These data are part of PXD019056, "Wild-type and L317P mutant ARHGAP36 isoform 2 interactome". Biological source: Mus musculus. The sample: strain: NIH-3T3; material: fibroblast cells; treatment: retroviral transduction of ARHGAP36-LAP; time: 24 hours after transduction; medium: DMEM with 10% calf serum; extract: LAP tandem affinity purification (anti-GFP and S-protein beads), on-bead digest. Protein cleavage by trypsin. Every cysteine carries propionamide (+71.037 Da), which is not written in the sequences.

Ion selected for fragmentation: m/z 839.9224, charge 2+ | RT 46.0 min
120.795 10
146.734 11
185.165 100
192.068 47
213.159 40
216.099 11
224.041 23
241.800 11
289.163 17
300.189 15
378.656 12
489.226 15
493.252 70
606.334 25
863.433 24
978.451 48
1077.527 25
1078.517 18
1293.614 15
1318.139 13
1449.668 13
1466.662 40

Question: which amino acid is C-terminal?
R, arginine.

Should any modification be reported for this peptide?
No, there is none to report.

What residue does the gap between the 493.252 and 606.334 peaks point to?
The match is leucine or isoleucine (L/I): gap 113.082, residue mass 113.084.

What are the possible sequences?
VISSSQVDQEIGFNR
Match confidence: confident
Competing matches: none

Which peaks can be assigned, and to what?
185.17 -> a2, 213.16 -> b2, 216.10 -> internal SQ, 289.16 -> y2, 300.19 -> b3, 493.25 -> y4, 606.33 -> y5, 863.43 -> y7, 978.45 -> y8, 1077.53 -> y9, 1449.67 -> y13-NH3, 1466.66 -> y13

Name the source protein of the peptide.
E3 ubiquitin-protein ligase Praja-2 (Pja2, Q80U04), residues 318 to 332.

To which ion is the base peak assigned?
Peak m/z 185.165 -> a2: the first 2 residues (VI), charge 1+, minus CO.

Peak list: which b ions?
b2 and b3.